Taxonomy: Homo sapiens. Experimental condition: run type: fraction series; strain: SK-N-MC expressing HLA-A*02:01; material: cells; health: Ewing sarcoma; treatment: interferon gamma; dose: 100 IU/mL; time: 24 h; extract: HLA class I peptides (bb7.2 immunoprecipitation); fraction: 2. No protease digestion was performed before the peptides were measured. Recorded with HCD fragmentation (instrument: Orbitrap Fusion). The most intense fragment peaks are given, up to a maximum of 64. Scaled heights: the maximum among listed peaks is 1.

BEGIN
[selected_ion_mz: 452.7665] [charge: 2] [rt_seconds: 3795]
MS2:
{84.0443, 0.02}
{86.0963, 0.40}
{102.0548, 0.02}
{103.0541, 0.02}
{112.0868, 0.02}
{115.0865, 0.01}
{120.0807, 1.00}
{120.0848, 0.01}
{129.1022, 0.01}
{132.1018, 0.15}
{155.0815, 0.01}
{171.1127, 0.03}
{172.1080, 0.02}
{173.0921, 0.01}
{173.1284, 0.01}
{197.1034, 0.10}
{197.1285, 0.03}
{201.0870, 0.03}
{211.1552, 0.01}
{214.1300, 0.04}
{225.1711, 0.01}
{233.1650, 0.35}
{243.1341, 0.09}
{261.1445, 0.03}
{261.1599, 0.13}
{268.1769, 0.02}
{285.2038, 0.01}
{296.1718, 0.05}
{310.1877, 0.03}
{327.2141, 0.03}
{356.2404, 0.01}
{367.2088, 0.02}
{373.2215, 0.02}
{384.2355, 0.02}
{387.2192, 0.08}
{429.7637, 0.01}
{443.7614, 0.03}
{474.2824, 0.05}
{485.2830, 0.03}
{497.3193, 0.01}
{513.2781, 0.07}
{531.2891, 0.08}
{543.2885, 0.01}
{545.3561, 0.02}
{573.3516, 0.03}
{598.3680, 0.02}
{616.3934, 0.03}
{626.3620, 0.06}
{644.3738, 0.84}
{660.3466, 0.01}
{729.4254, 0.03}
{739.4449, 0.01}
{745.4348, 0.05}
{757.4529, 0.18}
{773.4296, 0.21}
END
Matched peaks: 84.04: imm(E-H2O), 86.10: imm(L/I), 102.05: imm(E), 112.09: imm(R-NH3), 120.08: imm(F), 132.10: y1, 171.11: internal LG, 173.09: internal AE-CO, 201.09: internal AE, 214.13: internal GR, 233.17: a2, 243.13: y2-H2O, 261.14: y2, 261.16: b2, 327.21: internal LGR, 384.24: internal GRVA, 387.22: b7^2+, 443.76: prec-H2O^2+, 474.28: b4, 545.36: a5, 573.35: b5, 626.36: y6-H2O, 644.37: y6, 739.44: y7-H2O, 745.43: a7, 757.45: y7, 773.43: b7
Possible sequences:
#1 FLGRVAEL, almost certain, 99%
Molecular formula: C42H69N11O11
Monoisotopic mass: 903.5178 Da
Precursor mass error: +0.7 ppm
Backbone bonds with an ion: 6 of 7
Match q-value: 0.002
Source protein: RING finger protein 141 (RNF141, Q8WVD5)
Protein positions: 38-45
Precursor neutral mass: 903.518 Da
Order not fixed by the main ion series: G3-R4